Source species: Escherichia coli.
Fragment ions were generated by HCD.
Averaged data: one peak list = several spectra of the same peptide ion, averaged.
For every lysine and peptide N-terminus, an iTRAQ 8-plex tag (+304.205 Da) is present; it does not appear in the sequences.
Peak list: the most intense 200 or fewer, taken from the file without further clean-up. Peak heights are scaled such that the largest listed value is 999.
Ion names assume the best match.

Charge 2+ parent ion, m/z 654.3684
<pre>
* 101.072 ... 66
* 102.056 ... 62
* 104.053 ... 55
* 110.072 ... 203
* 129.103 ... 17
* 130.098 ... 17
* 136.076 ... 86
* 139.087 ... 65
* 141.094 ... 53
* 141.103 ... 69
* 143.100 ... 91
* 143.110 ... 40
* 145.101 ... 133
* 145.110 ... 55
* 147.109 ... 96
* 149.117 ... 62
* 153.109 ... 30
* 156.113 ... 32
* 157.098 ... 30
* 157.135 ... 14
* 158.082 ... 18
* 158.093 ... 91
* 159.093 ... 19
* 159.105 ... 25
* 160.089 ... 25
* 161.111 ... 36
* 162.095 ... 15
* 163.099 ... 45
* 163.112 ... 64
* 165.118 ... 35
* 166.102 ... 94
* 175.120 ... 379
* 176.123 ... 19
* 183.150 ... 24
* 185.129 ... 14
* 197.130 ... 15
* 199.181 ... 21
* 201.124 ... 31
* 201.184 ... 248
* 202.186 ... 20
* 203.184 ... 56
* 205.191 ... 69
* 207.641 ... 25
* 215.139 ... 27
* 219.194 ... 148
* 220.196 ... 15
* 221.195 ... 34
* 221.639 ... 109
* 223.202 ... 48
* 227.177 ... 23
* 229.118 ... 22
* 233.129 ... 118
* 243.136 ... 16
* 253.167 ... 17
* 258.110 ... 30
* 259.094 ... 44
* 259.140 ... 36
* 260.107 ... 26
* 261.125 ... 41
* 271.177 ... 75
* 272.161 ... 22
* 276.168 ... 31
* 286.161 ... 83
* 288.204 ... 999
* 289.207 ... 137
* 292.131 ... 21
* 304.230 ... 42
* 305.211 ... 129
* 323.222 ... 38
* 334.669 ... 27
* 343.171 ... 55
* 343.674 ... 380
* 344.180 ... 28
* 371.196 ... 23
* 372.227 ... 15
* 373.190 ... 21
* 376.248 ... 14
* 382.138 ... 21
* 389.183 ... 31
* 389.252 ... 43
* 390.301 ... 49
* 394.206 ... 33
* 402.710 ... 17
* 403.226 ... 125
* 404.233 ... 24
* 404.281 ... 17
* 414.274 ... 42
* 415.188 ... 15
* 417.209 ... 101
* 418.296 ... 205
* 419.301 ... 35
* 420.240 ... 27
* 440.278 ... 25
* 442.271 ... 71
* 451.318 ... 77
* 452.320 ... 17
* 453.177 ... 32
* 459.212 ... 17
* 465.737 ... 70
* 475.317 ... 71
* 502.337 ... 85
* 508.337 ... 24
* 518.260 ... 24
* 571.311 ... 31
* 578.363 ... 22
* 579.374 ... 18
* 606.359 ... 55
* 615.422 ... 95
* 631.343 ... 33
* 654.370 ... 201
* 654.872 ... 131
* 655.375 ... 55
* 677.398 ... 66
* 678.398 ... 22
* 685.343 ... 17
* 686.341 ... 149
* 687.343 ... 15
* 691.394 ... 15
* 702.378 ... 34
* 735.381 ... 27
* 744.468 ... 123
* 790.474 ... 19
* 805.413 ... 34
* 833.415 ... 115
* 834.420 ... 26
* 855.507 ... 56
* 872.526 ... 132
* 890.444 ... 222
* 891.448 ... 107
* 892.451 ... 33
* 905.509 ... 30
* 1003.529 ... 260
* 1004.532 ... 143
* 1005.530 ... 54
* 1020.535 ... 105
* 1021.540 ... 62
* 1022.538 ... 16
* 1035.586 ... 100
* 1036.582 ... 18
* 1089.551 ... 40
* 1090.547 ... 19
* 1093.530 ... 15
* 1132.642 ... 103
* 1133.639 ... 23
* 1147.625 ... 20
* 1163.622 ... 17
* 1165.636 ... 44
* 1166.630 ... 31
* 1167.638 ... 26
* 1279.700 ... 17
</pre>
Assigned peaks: {"288.204": "y2", "175.120": "y1", "890.444": "y8", "418.296": "b1", "654.370": "p^2+", "289.207": "y2 13C", "654.872": "p^2+ 13C", "305.211": "intact tag", "403.226": "y3", "833.415": "y7", "891.448": "y8 13C", "1020.535": "b7", "417.209": "y7^2+", "158.093": "y1-NH3", "271.177": "y2-NH3", "475.317": "b2", "677.398": "b4", "1021.540": "b7 13C", "104.053": "imm. M", "655.375": "p^2+ 13C2", "606.359": "b3", "390.301": "a1", "419.301": "b1 13C", "702.378": "y6", "892.451": "y8 13C2", "631.343": "y5", "905.509": "b6", "834.420": "y7 13C", "260.107": "int(GMA)", "518.260": "y4", "404.233": "y3 13C", "578.363": "a3", "678.398": "b4 13C", "373.190": "int(GMAI)", "176.123": "y1 13C", "790.474": "b5", "159.093": "y1-NH3 13C", "685.343": "y6-NH3", "1022.538": "b7 13C2", "415.188": "int(AIDD)"}
Likeliest peptide: IGMAIDDLR
Chance of being right: 0.99
Modifications: only the fixed ones | Formula: C49[13C]7H98N15[15N]O17S | Cleavages seen: 8 of 8 | Protein: D-xylose-binding periplasmic protein (xylF, P37387) | Location: 28-36 | Organism: Escherichia coli